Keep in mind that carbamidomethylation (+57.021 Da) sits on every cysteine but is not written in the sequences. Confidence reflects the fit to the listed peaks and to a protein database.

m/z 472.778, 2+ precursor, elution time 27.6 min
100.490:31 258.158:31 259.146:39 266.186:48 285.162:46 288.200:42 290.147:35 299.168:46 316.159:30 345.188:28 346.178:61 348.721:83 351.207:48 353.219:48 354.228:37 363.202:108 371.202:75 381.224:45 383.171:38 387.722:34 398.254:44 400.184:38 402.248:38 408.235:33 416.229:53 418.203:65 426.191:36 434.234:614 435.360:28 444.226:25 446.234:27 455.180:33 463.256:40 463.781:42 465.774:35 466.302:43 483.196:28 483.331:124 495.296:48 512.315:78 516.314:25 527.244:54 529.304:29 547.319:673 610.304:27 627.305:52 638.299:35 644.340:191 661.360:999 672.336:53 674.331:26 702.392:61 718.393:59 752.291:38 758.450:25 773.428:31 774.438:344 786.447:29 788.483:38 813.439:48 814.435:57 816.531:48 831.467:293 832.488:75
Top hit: LGLNIASTR - near certain
Mods: none | Molecular formula: C40H73N13O13 | Calculated mass: 943.5451 Da | Bond coverage: 6 of 8 | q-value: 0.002 | Species: Caulobacter vibrioides | Observed mass: 943.541 Da
Ion assignments:
363.202 y_3
434.234 y_4
547.319 y_5
661.360 y_6
774.438 y_7
387.722 y_7^2+
831.467 y_8
258.158 y_2-H2O
345.188 y_3-H2O
416.229 y_4-H2O
529.304 y_5-H2O
644.340 y_6-NH3
814.435 y_8-NH3
266.186 b_3-H2O
299.168 int. NIA

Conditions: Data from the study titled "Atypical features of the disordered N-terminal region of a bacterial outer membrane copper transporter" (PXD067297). The specimen is from Caulobacter vibrioides NA1000. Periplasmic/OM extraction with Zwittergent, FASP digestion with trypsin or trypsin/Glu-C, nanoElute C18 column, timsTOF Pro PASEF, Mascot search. Sample details: strain: NA1000; medium: PYE. The peptides come from proteins digested with trypsin. The mass spectrometer used for acquisition was timsTOF Pro.